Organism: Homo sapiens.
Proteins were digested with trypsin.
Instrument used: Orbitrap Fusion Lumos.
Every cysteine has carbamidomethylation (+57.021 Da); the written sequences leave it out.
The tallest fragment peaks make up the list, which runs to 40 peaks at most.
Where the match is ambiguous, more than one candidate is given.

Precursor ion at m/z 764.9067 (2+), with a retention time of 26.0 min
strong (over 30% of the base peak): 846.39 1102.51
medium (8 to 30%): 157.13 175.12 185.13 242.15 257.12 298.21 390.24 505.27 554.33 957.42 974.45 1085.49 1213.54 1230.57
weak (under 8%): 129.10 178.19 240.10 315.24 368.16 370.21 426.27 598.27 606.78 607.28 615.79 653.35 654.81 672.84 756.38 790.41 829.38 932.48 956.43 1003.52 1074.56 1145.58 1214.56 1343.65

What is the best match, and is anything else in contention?
LAAQAAAAAHAAQAHR (99%)

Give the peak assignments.
- a2, 157.13
- y1, 175.12
- b2, 185.13
- y6, 653.35
- y14^2+, 672.84
- parent-NH3^2+, 756.38
- y7, 790.41
- y9, 932.48
- y10, 1003.52
- y11, 1074.56
- y12, 1145.58

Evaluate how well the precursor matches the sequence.
We calculate m/z 764.9082, so the error is -2.0 ppm.

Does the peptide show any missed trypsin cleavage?
No, none.

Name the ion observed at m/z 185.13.
For m/z 185.13, the assignment is b2: the first 2 residues (LA), charge 1+.

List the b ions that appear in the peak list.
b2.